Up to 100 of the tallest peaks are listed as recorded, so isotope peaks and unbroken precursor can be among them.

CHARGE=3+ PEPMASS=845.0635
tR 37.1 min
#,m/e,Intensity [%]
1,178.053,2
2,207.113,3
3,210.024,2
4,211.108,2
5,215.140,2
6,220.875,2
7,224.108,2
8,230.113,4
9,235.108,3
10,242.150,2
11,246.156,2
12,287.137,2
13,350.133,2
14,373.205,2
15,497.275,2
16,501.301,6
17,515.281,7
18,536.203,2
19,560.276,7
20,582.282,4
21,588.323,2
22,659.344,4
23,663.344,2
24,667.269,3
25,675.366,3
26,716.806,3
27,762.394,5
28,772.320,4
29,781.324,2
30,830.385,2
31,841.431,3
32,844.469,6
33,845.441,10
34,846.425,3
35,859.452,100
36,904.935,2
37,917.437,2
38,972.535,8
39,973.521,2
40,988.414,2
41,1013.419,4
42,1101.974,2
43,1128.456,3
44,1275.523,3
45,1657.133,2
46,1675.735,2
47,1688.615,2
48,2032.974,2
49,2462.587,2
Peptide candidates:
  FSDADGKEYDFGTQLPSSSPGSLK [strong, 90%]
Mods: none
Chemical formula: C111H165N27O41
Cleavages seen: 12 of 23
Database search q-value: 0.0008
Stretches of unproven order: F1-S2, A4-D5, G6-Y9, G12-Q14, P20-K24
Identified fragments: 207.113 -> a2, 230.113 -> TQ internal, 235.108 -> b2, 242.150 -> y5-H2O 2+, 350.133 -> b3, 501.301 -> y5, 536.203 -> b5, 588.323 -> y6, 675.366 -> y7, 762.394 -> y8, 772.320 -> b14-H2O 2+, 781.324 -> b14 2+, 841.431 -> y9-H2O, 859.452 -> y9, 972.535 -> y10, 1013.419 -> b9, 1128.456 -> b10, 1275.523 -> b11

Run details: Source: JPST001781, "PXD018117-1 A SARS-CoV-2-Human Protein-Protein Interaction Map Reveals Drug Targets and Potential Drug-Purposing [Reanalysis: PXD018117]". Digest: trypsin. Acquisition instrument: Q Exactive Plus.